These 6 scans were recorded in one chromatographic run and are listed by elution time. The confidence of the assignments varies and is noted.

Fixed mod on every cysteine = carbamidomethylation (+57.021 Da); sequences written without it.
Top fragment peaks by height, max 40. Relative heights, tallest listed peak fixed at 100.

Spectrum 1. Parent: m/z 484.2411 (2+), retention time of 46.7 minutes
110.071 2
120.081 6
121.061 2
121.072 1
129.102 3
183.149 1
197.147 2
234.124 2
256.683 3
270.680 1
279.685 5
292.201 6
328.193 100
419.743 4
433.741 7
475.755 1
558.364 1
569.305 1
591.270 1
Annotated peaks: F immonium at 120.081, H immonium at 110.071, a2+ at 234.124, y5+ at 569.305
Peptide matches:
1. NFHHGDKL (confidence 0.60)

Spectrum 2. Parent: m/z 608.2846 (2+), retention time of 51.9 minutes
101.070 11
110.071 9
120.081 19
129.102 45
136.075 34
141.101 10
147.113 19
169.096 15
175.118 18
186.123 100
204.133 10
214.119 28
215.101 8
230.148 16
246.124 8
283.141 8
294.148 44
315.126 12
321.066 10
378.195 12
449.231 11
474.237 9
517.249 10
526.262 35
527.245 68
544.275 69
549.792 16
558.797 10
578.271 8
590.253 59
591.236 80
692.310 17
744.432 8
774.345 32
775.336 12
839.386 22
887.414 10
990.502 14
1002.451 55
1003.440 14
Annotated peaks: a2+ at 186.123, y9+ at 1002.451, y1-H2O+ at 129.102, Y immonium at 136.075, b2+ at 214.119, y8+ at 839.386, y1+ at 147.113, F immonium at 120.081, y7+ at 692.310, y4+ at 378.195, int NEA at 315.126, y5+ at 449.231, y2+ at 204.133, y6+ at 578.271
Peptide matches:
1. NVYFNEASSGK (confidence 0.99)
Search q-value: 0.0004

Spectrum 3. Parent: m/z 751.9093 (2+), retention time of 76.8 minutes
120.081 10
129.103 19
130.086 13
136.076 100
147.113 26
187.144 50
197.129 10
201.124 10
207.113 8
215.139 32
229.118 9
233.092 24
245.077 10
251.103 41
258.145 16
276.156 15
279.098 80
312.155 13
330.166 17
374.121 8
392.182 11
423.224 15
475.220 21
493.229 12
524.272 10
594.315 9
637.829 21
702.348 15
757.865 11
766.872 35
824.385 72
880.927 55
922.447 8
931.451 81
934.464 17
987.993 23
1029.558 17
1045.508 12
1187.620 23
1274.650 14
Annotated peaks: a2+ at 187.144, b2+ at 215.139, y1+ at 147.113, y13+ at 1187.620, y1-H2O+ at 129.103, y11+ at 1029.558, y3-NH3+ at 258.145, y1-NH3+ at 130.086, b2-H2O+ at 197.129, y13++ at 594.315
Peptide matches:
1. TLTASPDGTLIASAGK (confidence 0.60)

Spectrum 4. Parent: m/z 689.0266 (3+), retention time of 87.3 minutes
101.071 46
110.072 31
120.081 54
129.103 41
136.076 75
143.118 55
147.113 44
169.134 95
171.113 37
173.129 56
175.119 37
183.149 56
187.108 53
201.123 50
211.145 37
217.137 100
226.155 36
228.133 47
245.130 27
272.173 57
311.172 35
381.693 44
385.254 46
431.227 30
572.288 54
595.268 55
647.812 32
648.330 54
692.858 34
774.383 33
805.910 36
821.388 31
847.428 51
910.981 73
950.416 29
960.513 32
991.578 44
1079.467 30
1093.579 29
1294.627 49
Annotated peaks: a2+ at 217.137, y18++ at 910.981, y7+ at 648.330, y2-NH3+ at 187.108, y9+ at 847.428, y13-NH3+ at 1294.627, Q immonium at 101.071, y1+ at 147.113, y1-H2O+ at 129.103, y16++ at 805.910, y10+ at 960.513, H immonium at 110.072, y5-H2O+ at 431.227, b2+ at 245.130
Peptide matches:
1. IMPIIEGHDVLAQAQSGTGK (confidence 0.90)
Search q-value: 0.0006

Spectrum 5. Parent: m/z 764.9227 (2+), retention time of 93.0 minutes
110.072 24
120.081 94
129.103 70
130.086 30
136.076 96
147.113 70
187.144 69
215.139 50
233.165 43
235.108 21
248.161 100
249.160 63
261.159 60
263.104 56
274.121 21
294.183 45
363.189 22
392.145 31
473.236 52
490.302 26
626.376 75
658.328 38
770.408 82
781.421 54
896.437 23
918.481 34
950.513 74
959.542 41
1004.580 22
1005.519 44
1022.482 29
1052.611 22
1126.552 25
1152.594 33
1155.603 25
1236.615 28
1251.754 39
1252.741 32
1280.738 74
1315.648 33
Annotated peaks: F immonium at 120.081, y7+ at 770.408, y1+ at 147.113, y1-H2O+ at 129.103, b2+ at 261.159, y4+ at 473.236, a2+ at 233.165, y1-NH3+ at 130.086, y11+ at 1155.603
Peptide matches:
1. IFLSGQIPVTPDNK (confidence 0.85)
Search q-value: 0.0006

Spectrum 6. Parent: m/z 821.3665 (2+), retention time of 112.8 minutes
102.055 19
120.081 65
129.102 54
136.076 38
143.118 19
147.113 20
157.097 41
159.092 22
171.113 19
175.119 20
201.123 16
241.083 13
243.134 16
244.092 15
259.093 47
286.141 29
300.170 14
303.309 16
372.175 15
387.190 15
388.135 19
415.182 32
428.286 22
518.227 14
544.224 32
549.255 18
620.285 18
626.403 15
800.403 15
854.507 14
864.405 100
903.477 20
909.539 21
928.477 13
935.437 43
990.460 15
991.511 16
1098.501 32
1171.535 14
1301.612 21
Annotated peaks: y8+ at 864.405, F immonium at 120.081, a1+ at 129.102, int EE at 259.093, y9+ at 935.437, b1+ at 157.097, Y immonium at 136.076, b4+ at 544.224, b3+ at 415.182, y10+ at 1098.501, b2+ at 286.141, y1+ at 147.113, E immonium at 102.055, int EEE at 388.135, y6+ at 620.285, y5+ at 549.255, a3+ at 387.190, int PFASD at 518.227, int EE-H2O at 241.083
Peptide matches:
1. [+43.0058]-LEEEYAPFASDAEK (confidence 0.85)
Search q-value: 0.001

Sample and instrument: Protease used: trypsin. MS/MS fragmentation: HCD.